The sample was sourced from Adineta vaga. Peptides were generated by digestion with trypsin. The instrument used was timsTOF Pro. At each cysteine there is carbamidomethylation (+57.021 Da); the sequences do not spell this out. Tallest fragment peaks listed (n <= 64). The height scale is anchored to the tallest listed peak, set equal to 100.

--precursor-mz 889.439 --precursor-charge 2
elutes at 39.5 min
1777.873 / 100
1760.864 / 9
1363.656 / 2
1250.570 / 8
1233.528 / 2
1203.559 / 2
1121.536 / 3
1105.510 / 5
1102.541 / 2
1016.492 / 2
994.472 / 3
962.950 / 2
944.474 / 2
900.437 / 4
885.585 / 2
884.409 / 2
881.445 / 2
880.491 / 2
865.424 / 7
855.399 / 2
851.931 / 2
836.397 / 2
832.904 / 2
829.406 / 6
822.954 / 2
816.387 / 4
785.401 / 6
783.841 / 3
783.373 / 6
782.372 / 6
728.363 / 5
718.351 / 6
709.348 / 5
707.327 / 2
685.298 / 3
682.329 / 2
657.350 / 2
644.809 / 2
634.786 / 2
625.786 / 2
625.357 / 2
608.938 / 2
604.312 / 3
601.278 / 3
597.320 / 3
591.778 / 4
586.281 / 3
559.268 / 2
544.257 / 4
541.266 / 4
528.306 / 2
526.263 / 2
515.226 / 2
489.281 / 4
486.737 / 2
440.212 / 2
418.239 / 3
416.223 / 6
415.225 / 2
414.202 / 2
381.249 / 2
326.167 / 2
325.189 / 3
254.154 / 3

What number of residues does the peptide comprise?
Residue count: 15.

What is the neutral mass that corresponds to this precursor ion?
1776.863 Da. Working: subtract the proton mass 1.00728 from the m/z, then multiply by 2.

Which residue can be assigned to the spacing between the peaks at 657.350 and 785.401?
The difference is 128.051, which corresponds to glutamine (Q), residue mass 128.059.

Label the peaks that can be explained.
418.239 = y_3; 489.281 = y_4; 604.312 = y_5; 718.351 = y_6; 865.424 = y_7; 1121.536 = y_9; 1250.570 = y_10; 625.786 = y_10 2+; 1363.656 = y_11; 682.329 = y_11 2+; 782.372 = y_13 2+; 832.904 = y_14 2+; 415.225 = b_4; 528.306 = b_5; 657.350 = b_6; 785.401 = b_7; 1233.528 = y_10-NH3; 709.348 = y_12-NH3 2+; 326.167 = b_3-H2O; 1777.873 = parent

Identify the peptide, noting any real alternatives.
LTEAIEQQFNDAKDR - 0.99

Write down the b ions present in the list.
b4, b5, b6 and b7.

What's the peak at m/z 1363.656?
At m/z 1363.656 the ion is y_11, which denotes the last 11 residues (IEQQFNDAKDR), charge 1+.

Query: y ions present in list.
y3, y4, y5, y6, y7, y9, y10, y11, y13 and y14.